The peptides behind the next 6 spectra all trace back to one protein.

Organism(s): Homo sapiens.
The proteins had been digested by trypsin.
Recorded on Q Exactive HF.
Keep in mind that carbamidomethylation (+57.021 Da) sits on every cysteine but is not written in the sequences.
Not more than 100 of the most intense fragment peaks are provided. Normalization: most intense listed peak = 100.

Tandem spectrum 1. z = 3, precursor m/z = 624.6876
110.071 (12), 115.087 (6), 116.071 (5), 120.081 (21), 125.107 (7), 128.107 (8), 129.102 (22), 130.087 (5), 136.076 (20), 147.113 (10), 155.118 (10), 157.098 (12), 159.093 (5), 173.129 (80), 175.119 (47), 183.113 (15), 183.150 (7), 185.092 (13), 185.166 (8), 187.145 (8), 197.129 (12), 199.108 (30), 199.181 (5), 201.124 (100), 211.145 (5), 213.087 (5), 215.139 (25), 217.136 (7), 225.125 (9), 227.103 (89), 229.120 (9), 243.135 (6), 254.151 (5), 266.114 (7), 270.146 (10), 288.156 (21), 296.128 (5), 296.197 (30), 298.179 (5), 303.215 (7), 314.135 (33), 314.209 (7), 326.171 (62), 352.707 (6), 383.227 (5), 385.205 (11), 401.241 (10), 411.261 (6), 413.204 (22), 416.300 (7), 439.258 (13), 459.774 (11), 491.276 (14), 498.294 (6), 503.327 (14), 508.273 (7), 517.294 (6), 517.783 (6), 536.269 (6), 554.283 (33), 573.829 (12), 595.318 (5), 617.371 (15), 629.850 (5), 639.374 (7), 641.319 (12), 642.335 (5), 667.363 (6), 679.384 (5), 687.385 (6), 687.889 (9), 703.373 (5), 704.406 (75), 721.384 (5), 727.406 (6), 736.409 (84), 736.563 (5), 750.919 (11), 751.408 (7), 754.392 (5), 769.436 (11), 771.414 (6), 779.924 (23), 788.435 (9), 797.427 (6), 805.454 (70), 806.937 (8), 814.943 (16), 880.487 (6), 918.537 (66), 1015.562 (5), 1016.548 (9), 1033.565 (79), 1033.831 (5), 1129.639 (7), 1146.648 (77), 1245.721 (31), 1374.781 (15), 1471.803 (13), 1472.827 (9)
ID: LSLSPEVLDLTSNSLKR
Estimated confidence: 0.99
Identified fragments:
* 201.124 = b2
* 227.103 = internal-PE
* 736.409 = y13²⁺
* 173.129 = a2
* 1033.565 = y9
* 1146.648 = y10
* 704.406 = y6
* 805.454 = y7
* 918.537 = y8
* 326.171 = internal-PEV
* 175.119 = y1
* 314.135 = internal-SPE
* 554.283 = internal-PEVLD
* 1245.721 = y11
* 199.108 = internal-PE-CO
* 296.197 = b3-H2O
* 215.139 = internal-LT
* 779.924 = y14²⁺
* 413.204 = internal-SPEV
* 288.156 = internal-SLS
* 183.113 = b2-H2O
* 617.371 = y5
* 1374.781 = y12
* 503.327 = y4
* 1471.803 = y13
* 185.092 = internal-SP
* 439.258 = internal-PEVL
* 573.829 = y10²⁺
* 197.129 = internal-LT-H2O
* 157.098 = internal-SP-CO
* 459.774 = y8²⁺
* 270.146 = internal-SLS-H2O
* 401.241 = b4
* 229.120 = internal-EV
* 687.889 = y12²⁺
* 1016.548 = y9-NH3
* 788.435 = y7-NH3
* 187.145 = internal-LT-CO
* 1129.639 = y10-NH3
* 508.273 = y9-H2O²⁺
* 314.209 = b3
* 303.215 = y2
* 416.300 = y3
* 687.385 = y6-NH3
* 727.406 = y13-H2O²⁺
* 352.707 = y6²⁺
* 498.294 = b5
* 667.363 = internal-PEVLDL
* 517.294 = y9²⁺
* 771.414 = y14-NH3²⁺
* 383.227 = b4-H2O
* 1015.562 = y9-H2O
* 298.179 = internal-LSP

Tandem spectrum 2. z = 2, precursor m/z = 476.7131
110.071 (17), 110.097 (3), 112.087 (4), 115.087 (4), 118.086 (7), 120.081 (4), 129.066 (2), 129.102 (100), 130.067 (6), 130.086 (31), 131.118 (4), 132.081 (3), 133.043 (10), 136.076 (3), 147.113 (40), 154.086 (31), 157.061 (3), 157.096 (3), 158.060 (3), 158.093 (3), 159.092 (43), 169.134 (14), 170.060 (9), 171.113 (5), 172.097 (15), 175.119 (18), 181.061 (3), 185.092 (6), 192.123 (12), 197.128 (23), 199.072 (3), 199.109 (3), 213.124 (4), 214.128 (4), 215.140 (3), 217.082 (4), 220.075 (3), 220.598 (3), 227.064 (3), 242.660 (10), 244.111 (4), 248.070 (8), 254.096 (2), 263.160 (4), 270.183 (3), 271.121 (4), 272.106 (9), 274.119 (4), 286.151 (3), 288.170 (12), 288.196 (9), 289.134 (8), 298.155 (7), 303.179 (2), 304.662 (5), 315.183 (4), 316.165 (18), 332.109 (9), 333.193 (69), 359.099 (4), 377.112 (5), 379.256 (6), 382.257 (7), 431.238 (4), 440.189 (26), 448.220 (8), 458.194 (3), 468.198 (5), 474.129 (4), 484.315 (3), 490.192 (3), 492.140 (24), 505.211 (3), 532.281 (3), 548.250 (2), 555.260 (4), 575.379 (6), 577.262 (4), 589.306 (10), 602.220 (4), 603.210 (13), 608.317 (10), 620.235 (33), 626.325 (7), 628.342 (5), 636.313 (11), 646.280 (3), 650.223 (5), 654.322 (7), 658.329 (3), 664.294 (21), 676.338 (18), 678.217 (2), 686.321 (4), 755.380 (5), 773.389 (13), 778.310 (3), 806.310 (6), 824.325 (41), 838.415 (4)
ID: KCSEDWK
Estimated confidence: 0.99
Identified fragments:
* 129.102 = y1-H2O
* 333.193 = y2
* 159.092 = W immonium
* 824.325 = y6
* 147.113 = y1
* 620.235 = b5
* 130.086 = y1-NH3
* 492.140 = internal-CSED
* 664.294 = y5
* 316.165 = y2-NH3
* 603.210 = b5-NH3
* 133.043 = C(cam) immonium
* 272.106 = b2-NH3
* 332.109 = internal-SED
* 289.134 = b2
* 448.220 = y3
* 806.310 = b6
* 468.198 = prec-NH3²⁺
* 377.112 = internal-CSE
* 577.262 = y4
* 602.220 = b5-H2O
* 271.121 = b2-H2O
* 315.183 = y2-H2O
* 646.280 = y5-H2O
* 505.211 = b4

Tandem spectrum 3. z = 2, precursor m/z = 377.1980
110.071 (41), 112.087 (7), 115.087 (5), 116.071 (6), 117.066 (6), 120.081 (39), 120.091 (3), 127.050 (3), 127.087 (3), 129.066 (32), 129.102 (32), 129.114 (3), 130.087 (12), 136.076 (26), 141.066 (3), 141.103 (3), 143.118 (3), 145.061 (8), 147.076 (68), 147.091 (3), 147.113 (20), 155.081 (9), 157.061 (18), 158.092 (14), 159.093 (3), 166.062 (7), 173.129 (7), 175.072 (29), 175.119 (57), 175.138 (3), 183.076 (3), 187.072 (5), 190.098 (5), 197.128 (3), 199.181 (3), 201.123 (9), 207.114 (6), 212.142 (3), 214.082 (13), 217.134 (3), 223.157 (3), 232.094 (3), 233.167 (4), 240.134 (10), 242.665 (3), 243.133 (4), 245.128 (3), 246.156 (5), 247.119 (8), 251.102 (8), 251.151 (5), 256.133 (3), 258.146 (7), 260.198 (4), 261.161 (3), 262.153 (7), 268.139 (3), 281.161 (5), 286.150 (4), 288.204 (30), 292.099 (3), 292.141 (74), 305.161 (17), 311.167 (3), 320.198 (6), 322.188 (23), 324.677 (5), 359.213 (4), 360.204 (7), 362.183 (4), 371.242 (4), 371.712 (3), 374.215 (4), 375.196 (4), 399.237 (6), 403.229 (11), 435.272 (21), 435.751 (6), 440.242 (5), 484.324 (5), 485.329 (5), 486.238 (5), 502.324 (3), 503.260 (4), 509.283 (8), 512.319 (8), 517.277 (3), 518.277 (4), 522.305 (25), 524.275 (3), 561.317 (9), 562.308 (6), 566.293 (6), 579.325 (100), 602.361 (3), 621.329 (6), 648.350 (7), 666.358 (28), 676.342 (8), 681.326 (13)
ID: SSGSLFR
Estimated confidence: 0.99
Identified fragments:
* 579.325 = y5
* 147.076 = a2
* 175.119 = y1
* 120.081 = F immonium
* 175.072 = b2
* 666.358 = y6
* 522.305 = y4
* 322.188 = y2
* 435.272 = y3
* 157.061 = b2-H2O
* 305.161 = y2-NH3
* 158.092 = y1-NH3
* 214.082 = b3-H2O
* 240.134 = internal-GSL-H2O
* 561.317 = y5-H2O
* 201.123 = internal-SL
* 145.061 = internal-SG
* 258.146 = internal-GSL
* 648.350 = y6-H2O
* 112.087 = R-NH3 immonium
* 173.129 = internal-SL-CO
* 117.066 = internal-SG-CO
* 281.161 = y5-H2O²⁺
* 324.677 = y6-H2O²⁺
* 233.167 = internal-LF-CO
* 261.161 = internal-LF
* 232.094 = b3
* 159.093 = y1-NH3+i
* 129.114 = R immonium
* 127.050 = internal-SG-H2O

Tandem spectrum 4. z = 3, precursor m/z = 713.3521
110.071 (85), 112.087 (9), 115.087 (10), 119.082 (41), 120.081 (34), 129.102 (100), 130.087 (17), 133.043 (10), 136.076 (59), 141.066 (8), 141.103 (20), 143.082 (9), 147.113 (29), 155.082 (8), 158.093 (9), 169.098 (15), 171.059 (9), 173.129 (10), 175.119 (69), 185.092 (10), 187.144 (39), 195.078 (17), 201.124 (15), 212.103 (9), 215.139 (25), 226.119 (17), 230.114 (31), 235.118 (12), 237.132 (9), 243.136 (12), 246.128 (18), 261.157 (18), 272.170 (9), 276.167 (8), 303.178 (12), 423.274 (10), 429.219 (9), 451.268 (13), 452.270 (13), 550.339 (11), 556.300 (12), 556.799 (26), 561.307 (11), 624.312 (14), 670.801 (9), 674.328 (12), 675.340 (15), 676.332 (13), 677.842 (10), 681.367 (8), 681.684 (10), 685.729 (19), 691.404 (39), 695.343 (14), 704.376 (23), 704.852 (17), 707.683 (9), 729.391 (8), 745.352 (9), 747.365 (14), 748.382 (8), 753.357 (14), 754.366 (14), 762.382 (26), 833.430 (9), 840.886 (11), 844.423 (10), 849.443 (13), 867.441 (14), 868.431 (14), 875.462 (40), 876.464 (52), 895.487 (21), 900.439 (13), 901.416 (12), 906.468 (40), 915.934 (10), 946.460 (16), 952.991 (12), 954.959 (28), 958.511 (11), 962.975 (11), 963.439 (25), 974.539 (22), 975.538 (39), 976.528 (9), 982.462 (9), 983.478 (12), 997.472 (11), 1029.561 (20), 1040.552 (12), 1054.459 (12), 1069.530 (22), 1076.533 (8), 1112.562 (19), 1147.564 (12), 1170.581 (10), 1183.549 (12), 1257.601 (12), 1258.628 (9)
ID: TQNEDFKKALTDADNSVNK
Estimated confidence: 0.99
Identified fragments:
* 129.102 = y1-H2O
* 120.081 = F immonium
* 230.114 = b2
* 147.113 = y1
* 963.439 = y9
* 1069.530 = prec²⁺
* 261.157 = y2
* 130.087 = y1-NH3
* 946.460 = y17-NH3²⁺
* 747.365 = y7
* 676.332 = y6
* 1147.564 = y11
* 561.307 = y5
* 707.683 = prec-NH3³⁺
* 833.430 = y15²⁺
* 212.103 = b2-H2O
* 1076.533 = y10

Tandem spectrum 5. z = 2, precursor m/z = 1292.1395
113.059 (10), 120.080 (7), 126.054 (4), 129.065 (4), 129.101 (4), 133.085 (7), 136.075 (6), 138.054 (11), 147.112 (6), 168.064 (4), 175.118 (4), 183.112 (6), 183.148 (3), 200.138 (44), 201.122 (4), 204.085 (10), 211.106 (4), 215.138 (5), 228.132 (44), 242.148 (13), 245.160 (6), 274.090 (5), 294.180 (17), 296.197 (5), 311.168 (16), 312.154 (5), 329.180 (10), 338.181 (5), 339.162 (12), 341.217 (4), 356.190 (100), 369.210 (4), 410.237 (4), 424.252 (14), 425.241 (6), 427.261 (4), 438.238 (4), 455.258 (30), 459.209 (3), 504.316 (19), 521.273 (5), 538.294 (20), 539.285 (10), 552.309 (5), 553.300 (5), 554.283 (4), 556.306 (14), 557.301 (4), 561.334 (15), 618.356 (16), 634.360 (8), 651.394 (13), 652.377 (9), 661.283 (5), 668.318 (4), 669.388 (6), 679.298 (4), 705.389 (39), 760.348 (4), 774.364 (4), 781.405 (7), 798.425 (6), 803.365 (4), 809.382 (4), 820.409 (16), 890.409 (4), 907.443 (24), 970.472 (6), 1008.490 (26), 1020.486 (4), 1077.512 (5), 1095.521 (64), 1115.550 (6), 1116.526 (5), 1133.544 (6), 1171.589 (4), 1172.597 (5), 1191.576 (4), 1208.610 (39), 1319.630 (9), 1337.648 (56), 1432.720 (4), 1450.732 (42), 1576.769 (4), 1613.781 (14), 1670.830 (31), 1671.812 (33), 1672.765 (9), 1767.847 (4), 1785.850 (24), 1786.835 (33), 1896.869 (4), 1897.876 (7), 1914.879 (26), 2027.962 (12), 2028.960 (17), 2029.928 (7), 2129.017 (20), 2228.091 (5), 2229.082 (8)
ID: NLQVTLEDGYIELSTSDSGGPIFK
Estimated confidence: 0.99
Identified fragments:
* 356.190 = b3
* 1095.521 = y11
* 1337.648 = y13
* 228.132 = b2
* 200.138 = a2
* 1450.732 = y14
* 705.389 = y7
* 1208.610 = y12
* 1670.830 = y16
* 455.258 = b4
* 1914.879 = y18
* 1008.490 = y10
* 1785.850 = y17
* 907.443 = y9
* 2129.017 = y20
* 538.294 = b5-H2O
* 504.316 = y4
* 2028.960 = y19+i
* 294.180 = y2
* 618.356 = y6
* 311.168 = internal-QVT-H2O
* 820.409 = y8
* 561.334 = y5
* 556.306 = b5
* 1613.781 = y15
* 242.148 = internal-LQ
* 339.162 = b3-NH3
* 2027.962 = y19
* 329.180 = internal-QVT
* 539.285 = b5-NH3
* 1319.630 = y13-H2O
* 2229.082 = y21+i
* 120.080 = F immonium
* 781.405 = b7-NH3
* 1897.876 = y18-NH3
* 970.472 = b9
* 183.112 = internal-VT-H2O
* 147.112 = y1
* 1133.544 = b10
* 798.425 = b7
* 136.075 = Y immonium
* 669.388 = b6
* 215.138 = internal-TL
* 1116.526 = b10-NH3
* 1077.512 = y11-H2O
* 2228.091 = y21
* 338.181 = b3-H2O
* 341.217 = internal-LQV
* 1896.869 = y18-H2O
* 1191.576 = y12-NH3
* 427.261 = a4
* 438.238 = b4-NH3
* 890.409 = y9-NH3
* 129.101 = y1-H2O
* 1767.847 = y17-H2O
* 201.122 = internal-VT
* 1432.720 = y14-H2O
* 211.106 = b2-NH3
* 459.209 = internal-TLED

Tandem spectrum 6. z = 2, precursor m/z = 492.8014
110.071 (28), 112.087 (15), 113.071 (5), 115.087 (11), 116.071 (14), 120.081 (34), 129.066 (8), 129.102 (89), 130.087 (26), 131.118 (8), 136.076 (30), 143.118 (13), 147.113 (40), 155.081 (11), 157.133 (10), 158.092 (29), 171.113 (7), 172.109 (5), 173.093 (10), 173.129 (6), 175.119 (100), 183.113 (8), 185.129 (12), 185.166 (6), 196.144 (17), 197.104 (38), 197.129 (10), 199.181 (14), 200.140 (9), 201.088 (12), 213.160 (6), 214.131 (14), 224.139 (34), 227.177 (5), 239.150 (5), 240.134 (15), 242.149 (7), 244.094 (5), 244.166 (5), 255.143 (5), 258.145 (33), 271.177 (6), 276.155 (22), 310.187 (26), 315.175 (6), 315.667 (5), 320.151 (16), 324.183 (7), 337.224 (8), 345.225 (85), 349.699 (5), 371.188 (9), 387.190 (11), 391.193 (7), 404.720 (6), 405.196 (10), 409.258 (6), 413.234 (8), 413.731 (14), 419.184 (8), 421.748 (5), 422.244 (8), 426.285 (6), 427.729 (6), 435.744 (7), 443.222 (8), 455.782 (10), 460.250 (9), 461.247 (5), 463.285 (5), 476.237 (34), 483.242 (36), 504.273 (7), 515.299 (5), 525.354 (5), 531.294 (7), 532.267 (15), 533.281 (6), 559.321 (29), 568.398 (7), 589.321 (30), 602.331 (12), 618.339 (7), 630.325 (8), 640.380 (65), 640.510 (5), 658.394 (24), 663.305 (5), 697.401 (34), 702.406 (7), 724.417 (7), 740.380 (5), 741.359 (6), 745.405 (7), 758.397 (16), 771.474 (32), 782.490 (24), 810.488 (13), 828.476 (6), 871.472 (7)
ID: GRLVVDGLR
Estimated confidence: 0.99
Identified fragments:
* 175.119 = y1
* 345.225 = y3
* 640.380 = b6
* 197.104 = b2-NH3
* 697.401 = b7
* 771.474 = y7
* 158.092 = y1-NH3
* 559.321 = y5
* 310.187 = b3-NH3
* 782.490 = a8
* 658.394 = y6
* 112.087 = R-NH3 immonium
* 214.131 = b2
* 810.488 = b8
* 455.782 = y8-NH3²⁺
* 460.250 = y4
* 443.222 = y4-NH3
* 426.285 = b4
* 409.258 = b4-NH3
* 271.177 = y2-NH3
* 525.354 = b5

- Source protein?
  Laminin subunit alpha-3 (LAMA3, Q16787).